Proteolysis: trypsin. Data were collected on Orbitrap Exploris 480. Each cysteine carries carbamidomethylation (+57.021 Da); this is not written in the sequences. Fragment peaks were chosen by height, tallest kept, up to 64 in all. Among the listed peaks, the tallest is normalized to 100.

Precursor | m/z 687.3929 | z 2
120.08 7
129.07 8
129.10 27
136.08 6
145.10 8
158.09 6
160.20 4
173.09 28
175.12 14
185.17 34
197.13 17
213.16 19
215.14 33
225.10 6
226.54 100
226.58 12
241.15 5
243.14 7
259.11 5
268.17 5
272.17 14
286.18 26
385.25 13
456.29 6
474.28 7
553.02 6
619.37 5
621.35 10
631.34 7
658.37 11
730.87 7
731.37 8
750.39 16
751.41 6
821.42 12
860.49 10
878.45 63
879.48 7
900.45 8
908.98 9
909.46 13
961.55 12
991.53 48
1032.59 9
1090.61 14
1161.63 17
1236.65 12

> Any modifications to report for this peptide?
No reportable modification.

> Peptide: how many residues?
The peptide is 12 residues long.

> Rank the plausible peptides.
IVEATLQYAIPR - 0.99

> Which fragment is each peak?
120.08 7 ?
129.07 8 ?
129.10 27 ?
136.08 6 immonium Y
145.10 8 ?
158.09 6 y1-17
160.20 4 ?
173.09 28 ?
175.12 14 y1
185.17 34 a2
197.13 17 ?
213.16 19 b2
215.14 33 ?
225.10 6 ?
226.54 100 ?
226.58 12 ?
241.15 5 ?
243.14 7 ?
259.11 5 ?
268.17 5 internal-ATL-18
272.17 14 y2
286.18 26 internal-ATL
385.25 13 ?
456.29 6 y4
474.28 7 ?
553.02 6 ?
619.37 5 ?
621.35 10 ?
631.34 7 ?
658.37 11 ?
730.87 7 ?
731.37 8 ?
750.39 16 ?
751.41 6 ?
821.42 12 ?
860.49 10 y7
878.45 63 ?
879.48 7 ?
900.45 8 ?
908.98 9 ?
909.46 13 ?
961.55 12 y8
991.53 48 ?
1032.59 9 y9
1090.61 14 ?
1161.63 17 y10
1236.65 12 ?

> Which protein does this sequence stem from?
PIN domain-like protein (DAEQUDRAFT_690536, A0A165QNJ0, Daedalea quercina), residues 404 to 415; number of other genes with the same peptide: 1.

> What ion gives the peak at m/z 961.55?
Peak at m/z 961.55, assigned y8: the last 8 residues (TLQYAIPR), charge 1+.